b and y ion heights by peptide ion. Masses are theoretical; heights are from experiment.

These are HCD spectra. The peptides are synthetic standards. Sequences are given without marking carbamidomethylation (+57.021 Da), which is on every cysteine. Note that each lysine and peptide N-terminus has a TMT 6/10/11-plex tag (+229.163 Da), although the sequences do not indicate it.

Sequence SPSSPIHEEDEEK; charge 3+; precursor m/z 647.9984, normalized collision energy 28
317.202	10	b1
376.276	22	y1
468.261	89	b7²⁺
504.240	4	y6²⁺
505.318	24	y2
532.782	87	b8²⁺
572.770	100	y7²⁺
588.319	24	b4
597.304	59	b9²⁺
629.312	4	y8²⁺
634.361	38	y3
654.817	54	b10²⁺
677.838	9	y9²⁺
719.338	28	b11²⁺
749.388	43	y4
783.860	18	b12²⁺
798.456	87	b6
813.396	12	y12²⁺
878.430	47	y5
1007.473	61	y6
1144.532	10	y7

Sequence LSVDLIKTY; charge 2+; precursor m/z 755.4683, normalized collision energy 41
343.254	29	b1
430.286	30	b2
529.355	10	b3
614.407	11	b7²⁺
640.387	29	y3
644.382	100	b4
664.931	2	b8²⁺
753.471	10	y4
757.466	38	b5
866.555	15	y5
870.550	17	b6
981.582	6	y6
1080.650	3	y7
1167.682	8	y8

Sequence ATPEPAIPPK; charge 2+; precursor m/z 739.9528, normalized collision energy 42
301.207	59	b1
376.276	100	y1
402.255	60	b2
473.328	49	y2
570.381	91	y3
628.350	26	b4
683.465	4	y4
725.403	5	b5
796.440	24	b6
851.555	2	y6
909.524	6	b7

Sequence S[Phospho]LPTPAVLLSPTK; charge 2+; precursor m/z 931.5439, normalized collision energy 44
376.276	56	y1
397.169	50	b1
477.323	12	y2
510.253	2	b2
574.376	100	y3
628.395	9	y10²⁺
661.408	57	y4
708.353	2	b4
774.492	18	y5
876.443	3	b6
887.576	12	y6
986.645	4	y7
1057.682	1	y8
1154.735	7	y9
1255.782	1	y10
1352.835	2	y11

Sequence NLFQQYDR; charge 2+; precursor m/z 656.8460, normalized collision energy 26
175.119	100	y1
290.146	4	y2
344.213	22	b1
453.209	5	y3
457.297	29	b2
581.268	5	y4
604.366	27	b3
709.326	9	y5
732.424	25	b4
856.395	24	y6
860.483	26	b5
969.479	22	y7
1023.546	11	b6
1138.573	89	b7

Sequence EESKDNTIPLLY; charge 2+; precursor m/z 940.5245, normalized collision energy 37
182.081	3	y1
295.165	12	y2
359.213	7	b1
488.255	5	b2
505.302	6	y4
575.287	3	b3
581.311	37	b6²⁺
631.835	100	b7²⁺
688.377	59	b8²⁺
736.904	16	b9²⁺
793.445	13	b10²⁺
849.988	1	b11²⁺
932.545	2	b4
1047.572	12	b5
1161.615	14	b6
1262.663	17	b7
1375.747	8	b8

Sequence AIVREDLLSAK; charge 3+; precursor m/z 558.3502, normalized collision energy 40
301.207	9	b1
335.234	9	b4²⁺
376.276	18	y1
399.755	5	b5²⁺
414.291	15	b2
447.313	19	y2
457.269	100	b6²⁺
513.360	13	b3
513.811	9	b7²⁺
534.345	48	y3
570.353	7	b8²⁺
580.845	1	y8²⁺
613.869	6	b9²⁺
630.380	2	y9²⁺
647.429	19	y4
649.388	3	b10²⁺
686.922	4	y10²⁺
760.513	28	y5
875.540	3	y6
913.530	4	b6
1004.583	3	y7
1139.699	1	b8

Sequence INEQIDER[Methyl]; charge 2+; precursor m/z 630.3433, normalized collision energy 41
189.135	37	y1
318.177	100	y2
343.254	13	b1
433.204	3	y3
457.297	12	b2
546.288	1	y4
586.340	14	b3
674.347	3	y5
714.398	19	b4
803.389	1	y6
827.482	3	b5
917.432	6	y7
942.509	17	b6
1071.552	1	b7

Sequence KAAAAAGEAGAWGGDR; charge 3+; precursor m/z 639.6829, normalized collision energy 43
175.119	94	y1
294.218	29	b1²⁺
329.736	43	b2²⁺
347.167	5	y3
365.255	95	b3²⁺
400.773	100	b4²⁺
404.189	21	y4
436.292	78	b5²⁺
471.810	40	b6²⁺
500.321	49	b7²⁺
564.843	70	b8²⁺
587.428	13	b1
590.268	17	y5
600.361	29	b9²⁺
628.872	32	b10²⁺
658.465	8	b2
661.305	11	y6
664.390	7	b11²⁺
718.327	27	y7
729.502	9	b3
789.364	32	y8
800.539	10	b4
871.965	2	b15²⁺
918.406	6	y9
942.614	3	b6
975.428	19	y10
999.635	3	b7
1046.465	15	y11
1117.502	10	y12
1128.678	3	b8
1188.539	7	y13
1259.576	5	y14
1330.613	6	y15

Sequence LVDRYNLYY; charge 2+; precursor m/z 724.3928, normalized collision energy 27
182.081	7	y1
343.254	18	b1
345.145	22	y2
357.229	8	b4²⁺
438.761	3	b5²⁺
442.323	7	b2
458.229	1	y3
495.782	17	b6²⁺
552.324	36	b7²⁺
557.350	35	b3
633.856	100	b8²⁺
713.451	4	b4
891.436	31	y6
990.557	3	b6
1006.463	6	y7
1103.641	9	b7
1105.531	17	y8
1266.704	3	b8